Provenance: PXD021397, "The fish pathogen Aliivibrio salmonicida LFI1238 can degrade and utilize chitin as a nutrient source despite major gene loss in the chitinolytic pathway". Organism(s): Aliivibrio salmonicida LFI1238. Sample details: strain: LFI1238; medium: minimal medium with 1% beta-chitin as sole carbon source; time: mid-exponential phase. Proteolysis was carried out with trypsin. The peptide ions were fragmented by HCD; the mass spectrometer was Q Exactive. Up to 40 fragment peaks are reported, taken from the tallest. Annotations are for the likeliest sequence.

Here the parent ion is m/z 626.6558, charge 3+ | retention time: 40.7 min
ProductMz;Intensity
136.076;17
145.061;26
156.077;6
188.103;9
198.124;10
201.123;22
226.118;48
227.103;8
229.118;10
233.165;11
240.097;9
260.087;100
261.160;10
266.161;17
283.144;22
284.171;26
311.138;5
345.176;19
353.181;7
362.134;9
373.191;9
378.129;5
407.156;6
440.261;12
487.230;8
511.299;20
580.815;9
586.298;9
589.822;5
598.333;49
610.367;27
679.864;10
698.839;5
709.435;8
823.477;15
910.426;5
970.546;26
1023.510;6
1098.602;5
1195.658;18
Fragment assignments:
ion	m/z
y(2)+ +HK	284.171
y(4)+ +GV	440.261
y(5)+ +A	511.299
y(6)+ +V	610.367
y(7)+ +V	709.435
y(8)+ +N	823.477
y(9)+ +F	970.546
y(10)+ +Q	1098.602
y(11)+ +P	1195.658
y(11)++	598.333
y(12)++ +Y	679.864
b(2)+ +SG	145.061
b(3)+ +D	260.087
y(2)-H2O+	266.161
y(11)-NH3++	589.822
internal PQ-CO	198.124
internal DI-CO	201.123
internal PQ	226.118
internal DI	229.118
internal IF-CO	233.165
internal IF	261.160
internal FY-CO	283.144
internal FY	311.138
internal PQFN	487.230
internal PQFNV	586.298
imm(Y)	136.076
Leading candidate: SGDIFYPQFNVVAGVHK
Estimated confidence: 0.99
Precursor error: -0.9 ppm
Bond coverage: 12 of 16
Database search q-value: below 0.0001
Measured neutral mass: 1876.946 Da
Order not shown by the fragments: S1-G2, I4-F5, G14-V15, H16-K17